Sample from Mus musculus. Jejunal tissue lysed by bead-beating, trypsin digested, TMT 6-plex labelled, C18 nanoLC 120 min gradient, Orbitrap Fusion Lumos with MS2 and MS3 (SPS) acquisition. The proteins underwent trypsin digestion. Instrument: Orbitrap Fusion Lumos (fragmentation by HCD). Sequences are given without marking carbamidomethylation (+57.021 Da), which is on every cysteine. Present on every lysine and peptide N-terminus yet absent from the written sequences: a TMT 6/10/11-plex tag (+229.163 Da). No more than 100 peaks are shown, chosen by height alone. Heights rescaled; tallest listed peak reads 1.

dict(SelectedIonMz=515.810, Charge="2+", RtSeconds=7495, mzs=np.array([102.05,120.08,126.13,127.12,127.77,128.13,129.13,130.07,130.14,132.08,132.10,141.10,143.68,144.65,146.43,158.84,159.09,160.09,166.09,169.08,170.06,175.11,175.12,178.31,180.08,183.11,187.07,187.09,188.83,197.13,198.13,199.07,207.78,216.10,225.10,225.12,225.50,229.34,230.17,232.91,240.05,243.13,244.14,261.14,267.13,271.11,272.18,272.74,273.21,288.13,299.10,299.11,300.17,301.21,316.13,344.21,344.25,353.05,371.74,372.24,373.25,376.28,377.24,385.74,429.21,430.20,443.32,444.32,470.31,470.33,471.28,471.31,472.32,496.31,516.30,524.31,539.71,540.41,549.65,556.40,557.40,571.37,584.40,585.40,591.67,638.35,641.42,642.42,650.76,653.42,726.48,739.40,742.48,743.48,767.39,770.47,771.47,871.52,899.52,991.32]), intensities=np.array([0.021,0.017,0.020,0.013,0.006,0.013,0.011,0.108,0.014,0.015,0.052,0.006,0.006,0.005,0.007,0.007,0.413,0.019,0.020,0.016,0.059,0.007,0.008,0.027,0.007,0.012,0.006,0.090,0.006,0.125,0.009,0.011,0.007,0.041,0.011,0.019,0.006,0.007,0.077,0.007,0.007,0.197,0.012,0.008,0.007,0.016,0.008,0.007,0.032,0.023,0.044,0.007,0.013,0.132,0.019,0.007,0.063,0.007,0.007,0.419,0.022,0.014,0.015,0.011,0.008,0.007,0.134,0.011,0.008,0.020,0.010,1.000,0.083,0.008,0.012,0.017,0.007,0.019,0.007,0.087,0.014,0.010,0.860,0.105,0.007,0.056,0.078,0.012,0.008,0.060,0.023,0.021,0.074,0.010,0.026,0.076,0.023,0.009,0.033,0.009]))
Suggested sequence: AAVLWEL
Match probability: 99%
Intensity explained: 73%
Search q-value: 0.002
Source protein: Alcohol dehydrogenase 1 (Adh1, P00329)
Protein positions: 12-18
Protein's organism: Mus musculus
Neutral mass: 1029.605 Da
Identified fragments: 102.05 immonium E, 126.13 tag reporter, 127.12 tag reporter, 128.13 tag reporter, 129.13 tag reporter, 130.14 tag reporter, 132.10 y1, 159.09 immonium W, 160.09 immonium W M+1, 230.17 cleaved tag, 243.13 y2-H2O, 244.14 y2-H2O M+1, 261.14 y2, 272.18 int LW-CO, 273.21 a1, 288.13 int WE-CO, 300.17 int LW, 301.21 b1, 316.13 int WE, 344.25 a2, 372.24 b2, 373.25 b2 M+1, 429.21 y3-H2O, 443.32 a3, 444.32 a3 M+1, 471.31 b3, 472.32 b3 M+1, 556.40 a4, 557.40 a4 M+1, 584.40 b4, 585.40 b4 M+1, 871.52 a6, 899.52 b6